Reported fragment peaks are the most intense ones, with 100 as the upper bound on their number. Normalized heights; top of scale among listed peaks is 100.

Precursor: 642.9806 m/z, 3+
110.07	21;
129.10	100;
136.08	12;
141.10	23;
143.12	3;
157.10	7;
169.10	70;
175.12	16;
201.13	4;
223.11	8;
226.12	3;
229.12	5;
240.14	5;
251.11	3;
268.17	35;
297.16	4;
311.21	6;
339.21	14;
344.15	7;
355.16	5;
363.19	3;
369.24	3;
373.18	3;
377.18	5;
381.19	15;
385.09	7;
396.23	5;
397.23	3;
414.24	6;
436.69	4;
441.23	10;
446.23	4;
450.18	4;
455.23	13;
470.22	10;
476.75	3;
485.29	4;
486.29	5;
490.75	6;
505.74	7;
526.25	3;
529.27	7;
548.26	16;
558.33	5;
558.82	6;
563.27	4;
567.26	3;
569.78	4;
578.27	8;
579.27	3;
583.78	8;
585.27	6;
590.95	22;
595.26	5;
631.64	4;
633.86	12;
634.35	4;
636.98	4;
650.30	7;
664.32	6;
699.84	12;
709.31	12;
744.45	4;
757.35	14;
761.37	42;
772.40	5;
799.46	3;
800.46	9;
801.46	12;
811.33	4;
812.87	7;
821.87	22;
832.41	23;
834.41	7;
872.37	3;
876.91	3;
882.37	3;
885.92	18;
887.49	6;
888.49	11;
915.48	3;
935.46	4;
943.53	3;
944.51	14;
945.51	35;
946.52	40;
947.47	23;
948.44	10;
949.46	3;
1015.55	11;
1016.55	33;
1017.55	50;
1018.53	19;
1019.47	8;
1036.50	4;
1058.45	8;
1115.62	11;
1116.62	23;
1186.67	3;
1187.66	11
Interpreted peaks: 110.07 imm(H), 129.10 a2+, 157.10 b2+, 175.12 y1+, 268.17 b3-NH3+, 344.15 EDV internal, 373.18 KED internal, 381.19 y6++, 396.23 b4-H2O+, 414.24 b4+, 446.23 b9-H2O++, 450.18 y3+, 455.23 b9++, 490.75 b10++, 529.27 b5+, 548.26 b11++, 563.27 y4+, 578.27 y10++, 583.78 b12++, 590.95 y16+++, 636.98 precursor-H2O+++, 650.30 y12++, 664.32 y5+, 699.84 y13++, 757.35 y14++, 761.37 y6+, 772.40 b8+, 812.87 y15-H2O++, 821.87 y15++, 832.41 y7+, 876.91 b17++, 885.92 y16++, 935.46 y17++
Match: GVKEDVGSHADAPTLC[+57.0215]DR (confident, 99%)
Modified residues: carbamidomethylation on C16
Elemental formula: C78H127N25O30S
Calculated mass: 1925.8901 Da
Bonds covered: 15 of 17
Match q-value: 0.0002
Protein's organism: Carnobacterium maltaromaticum
Measured neutral mass: 1925.920 Da

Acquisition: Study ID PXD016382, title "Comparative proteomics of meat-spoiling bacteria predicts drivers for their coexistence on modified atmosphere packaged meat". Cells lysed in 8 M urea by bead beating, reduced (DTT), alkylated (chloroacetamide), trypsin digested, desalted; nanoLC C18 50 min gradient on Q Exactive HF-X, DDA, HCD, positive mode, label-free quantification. Experimental condition: material: bacterial cells; medium: meat simulation medium; time: exponential growth phase. The sample was digested using trypsin. Peptides were fragmented with HCD and the spectra were recorded on Q Exactive HF-X.